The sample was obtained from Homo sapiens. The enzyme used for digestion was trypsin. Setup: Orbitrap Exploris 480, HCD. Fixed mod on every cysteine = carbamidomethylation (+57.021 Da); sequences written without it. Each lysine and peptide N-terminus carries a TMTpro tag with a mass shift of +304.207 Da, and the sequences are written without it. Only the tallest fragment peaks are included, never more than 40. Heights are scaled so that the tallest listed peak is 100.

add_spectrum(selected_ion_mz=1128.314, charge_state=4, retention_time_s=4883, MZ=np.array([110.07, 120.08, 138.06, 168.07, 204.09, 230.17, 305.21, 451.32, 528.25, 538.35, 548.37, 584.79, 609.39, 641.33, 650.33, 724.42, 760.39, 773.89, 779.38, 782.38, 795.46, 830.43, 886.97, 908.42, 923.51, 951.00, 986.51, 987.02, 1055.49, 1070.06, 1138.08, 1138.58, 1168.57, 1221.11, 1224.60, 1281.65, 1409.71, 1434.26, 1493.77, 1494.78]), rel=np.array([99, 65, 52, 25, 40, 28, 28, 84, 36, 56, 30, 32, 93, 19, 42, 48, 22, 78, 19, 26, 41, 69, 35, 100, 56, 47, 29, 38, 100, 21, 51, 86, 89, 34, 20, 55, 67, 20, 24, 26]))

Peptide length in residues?
It has 37 residues.

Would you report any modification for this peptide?
Yes. On the peptide: phosphorylation on S16.

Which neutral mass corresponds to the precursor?
(m/z − 1.00728) × 4 = 4509.227 Da.

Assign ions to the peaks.
110.07 = Imm-H, 120.08 = Imm-F, 305.21 = tag ion, 451.32 = y1+, 538.35 = y2+, 609.39 = y3+, 650.33 = b3+, 724.42 = y4+, 773.89 = b10++, 779.38 = b4+, 795.46 = y5+, 830.43 = b11++, 886.97 = b12++, 908.42 = b5+, 923.51 = y7+, 951.00 = b13++, 986.51 = b14++, 987.02 = b14++ 13C, 1055.49 = b6+, 1138.08 = y21++, 1138.58 = y21++ 13C, 1168.57 = b7+, 1221.11 = y23-H3PO4++, 1224.60 = y10+, 1281.65 = b8+, 1409.71 = b9+, 1493.77 = y13+, 1494.78 = y13+ 13C

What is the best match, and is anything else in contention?
TEDEEFLIQHLLQAPS(+79.97)PPRTSGADGLVGEDGAADASK
Match probability: 0.90
Other contenders: none close